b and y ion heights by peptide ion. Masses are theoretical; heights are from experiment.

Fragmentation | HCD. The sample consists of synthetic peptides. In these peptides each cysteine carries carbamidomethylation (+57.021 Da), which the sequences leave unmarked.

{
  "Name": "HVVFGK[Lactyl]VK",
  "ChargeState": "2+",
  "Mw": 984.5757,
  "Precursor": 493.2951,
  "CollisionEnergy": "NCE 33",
  "m_z": [147.113,237.135,246.181,336.203,370.708,446.297,483.271,503.319,540.293,650.387,740.409,749.456,839.477,848.524],
  "int": [137,710,113,120,10,64,33,202,33,326,152,999,35,377],
  "ann": ["y1","b2","y2","b3","b6++","y3","b4","y4","b5","y5","b6","y6","b7","y7"]
}

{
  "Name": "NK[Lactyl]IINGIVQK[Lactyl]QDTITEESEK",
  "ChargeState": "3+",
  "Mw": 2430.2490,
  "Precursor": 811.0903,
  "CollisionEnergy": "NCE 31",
  "m_z": [147.113,182.097,315.166,356.703,363.187,413.245,428.250,492.230,541.334,626.867,655.377,712.399,722.320,748.409,754.360,803.894,825.483,835.404,860.436,888.947,924.551,936.452,1002.510,1051.479,1052.610,1059.052,1159.110,1179.538,1379.654,1380.785,1507.712,1719.865],
  "int": [999,54,588,114,257,43,573,272,225,131,25,405,510,20,308,24,175,386,35,77,150,415,29,685,171,59,34,764,262,48,19,12],
  "ann": ["y1","y3++","b2","b6++","y3","b7++","b3","y4","b4","b10++","b5","b6","y6","b12++","y12++","y13++","b7","y7","y14++","y15++","b8","y8","y17++","y9","b9","y18++","y19++","y10","y11","b11","y12","y14"]
}

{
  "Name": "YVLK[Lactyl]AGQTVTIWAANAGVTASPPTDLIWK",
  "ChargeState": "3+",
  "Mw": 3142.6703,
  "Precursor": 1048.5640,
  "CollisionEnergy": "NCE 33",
  "m_z": [147.113,263.139,333.192,376.223,446.276,485.274,559.360,567.314,576.339,647.376,674.387,704.398,752.414,775.435,832.456,872.488,933.504,969.540,1032.572,1056.560,1056.572,1127.609,1133.620,1228.657,1246.704,1384.734,1384.747,1455.784,1569.827],
  "int": [105,268,268,84,89,83,87,48,138,151,57,41,41,36,105,138,91,999,56,381,381,114,39,342,61,169,169,42,33],
  "ann": ["y1","b2","y2","b3","y3","y8++","y4","b10++","b4","b5","y5","b6","b13++","y6","b7","y7","b8","y8","b9","y20++","y9","y10","b10","y11","b11","y26++","y13","y14","y15"]
}

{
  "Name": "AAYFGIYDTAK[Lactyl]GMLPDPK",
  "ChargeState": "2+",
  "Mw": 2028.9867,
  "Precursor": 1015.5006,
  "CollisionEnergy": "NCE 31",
  "m_z": [143.081,147.113,244.166,306.145,359.193,453.213,456.245,510.235,565.300,569.329,623.319,700.370,757.391,786.382,942.448,944.464,957.507,1028.544,1073.494,1129.592,1244.619,1330.631,1407.682,1520.766,1577.788,1724.856,1883.888],
  "int": [84,91,999,410,114,33,579,179,49,179,121,286,209,46,9,60,83,56,67,147,158,44,246,60,214,23,21],
  "ann": ["b2","y1","y2","b3","y3","b4","y4","b5","y10++","y5","b6","y6","y7","b7","b17++","y16++","y8","y9","b10","y10","y11","b12","y12","y13","y14","y15","b17"]
}